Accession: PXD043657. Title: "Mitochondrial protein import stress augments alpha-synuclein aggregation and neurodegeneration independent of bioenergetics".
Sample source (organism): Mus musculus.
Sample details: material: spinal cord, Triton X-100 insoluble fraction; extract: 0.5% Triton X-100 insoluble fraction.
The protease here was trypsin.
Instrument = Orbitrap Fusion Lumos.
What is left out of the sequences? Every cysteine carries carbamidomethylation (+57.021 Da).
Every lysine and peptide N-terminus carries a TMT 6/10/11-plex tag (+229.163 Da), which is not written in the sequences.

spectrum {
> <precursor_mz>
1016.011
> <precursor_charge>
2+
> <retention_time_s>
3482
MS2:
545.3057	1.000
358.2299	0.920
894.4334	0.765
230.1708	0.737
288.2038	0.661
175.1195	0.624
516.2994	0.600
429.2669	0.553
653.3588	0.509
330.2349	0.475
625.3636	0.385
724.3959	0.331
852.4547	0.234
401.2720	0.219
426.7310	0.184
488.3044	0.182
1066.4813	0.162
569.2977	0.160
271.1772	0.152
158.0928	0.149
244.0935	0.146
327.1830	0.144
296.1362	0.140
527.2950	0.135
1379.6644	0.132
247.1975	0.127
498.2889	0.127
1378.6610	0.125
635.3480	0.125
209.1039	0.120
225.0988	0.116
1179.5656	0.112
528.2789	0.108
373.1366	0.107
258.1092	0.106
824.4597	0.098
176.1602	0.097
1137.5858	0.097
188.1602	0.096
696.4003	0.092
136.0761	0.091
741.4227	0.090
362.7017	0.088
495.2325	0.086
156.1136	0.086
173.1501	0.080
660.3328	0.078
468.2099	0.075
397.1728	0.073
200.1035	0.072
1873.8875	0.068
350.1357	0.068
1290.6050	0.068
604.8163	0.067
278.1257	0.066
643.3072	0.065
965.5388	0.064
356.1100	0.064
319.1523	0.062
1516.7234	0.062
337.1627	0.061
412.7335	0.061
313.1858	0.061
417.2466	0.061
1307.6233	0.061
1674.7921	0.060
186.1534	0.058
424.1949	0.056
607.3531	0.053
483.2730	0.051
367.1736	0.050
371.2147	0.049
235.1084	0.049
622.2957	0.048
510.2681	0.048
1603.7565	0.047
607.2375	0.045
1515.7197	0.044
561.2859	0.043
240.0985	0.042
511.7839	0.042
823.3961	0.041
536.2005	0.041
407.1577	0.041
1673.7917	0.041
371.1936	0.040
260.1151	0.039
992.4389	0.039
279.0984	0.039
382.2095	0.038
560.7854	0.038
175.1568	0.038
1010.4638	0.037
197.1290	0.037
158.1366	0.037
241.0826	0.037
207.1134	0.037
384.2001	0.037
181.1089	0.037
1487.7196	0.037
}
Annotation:
* 136.0761 = imm. Y
* 158.0928 = y1-17
* 175.1195 = y1
* 181.1089 = int. HA-28
* 200.1035 = int. AQ
* 207.1134 = int. AY-28
* 209.1039 = int. HA
* 225.0988 = int. SH
* 230.1708 = tag ion
* 235.1084 = int. AY
* 240.0985 = int. QE-18
* 244.0935 = int. DQ
* 258.1092 = int. QE
* 271.1772 = y2-17
* 278.1257 = int. ASH-18
* 279.0984 = int. YD
* 288.2038 = y2
* 296.1362 = int. ASH
* 313.1858 = int. AQL
* 330.2349 = a1
* 337.1627 = int. HAQ
* 350.1357 = int. DAY
* 358.2299 = b1
* 367.1736 = int. ASHA
* 371.1936 = int. QEI
* 373.1366 = int. DQE
* 401.2720 = a2
* 407.1577 = int. YDQ
* 417.2466 = y3
* 424.1949 = int. SHAQ
* 429.2669 = b2
* 488.3044 = a3
* 498.2889 = b3-18
* 511.7839 = b8^2+
* 516.2994 = b3
* 527.2950 = y4-18
* 528.2789 = y4-17
* 536.2005 = int. YDQE
* 545.3057 = y4
* 560.7854 = b9-17^2+
* 561.2859 = b9-17^2+ isotope
* 569.2977 = b9^2+
* 604.8163 = b10^2+
* 625.3636 = a4
* 635.3480 = b4-18
* 643.3072 = y5-17
* 653.3588 = b4
* 660.3328 = y5
* 696.4003 = a5
* 724.3959 = b5
* 823.3961 = y6
* 824.4597 = a6
* 852.4547 = b6
* 894.4334 = y7
* 965.5388 = b7
* 992.4389 = y8-17
* 1066.4813 = y9
* 1137.5858 = b9
* 1179.5656 = y10
* 1290.6050 = y11-17
* 1307.6233 = y11
* 1378.6610 = y12
* 1379.6644 = y12 isotope
* 1515.7197 = y13
* 1516.7234 = y13 isotope
* 1673.7917 = y15
* 1674.7921 = y15 isotope
Plausible peptides:
- QASHAQLGDAYDQEIR 99%
Elemental formula: C83[13C]4H136N25[15N]O30
Explained intensity: 85%
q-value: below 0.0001
From protein: Neurofilament medium polypeptide (Nefm, P08553)
Residues: 138-153
Precursor neutral mass: 2030.007 Da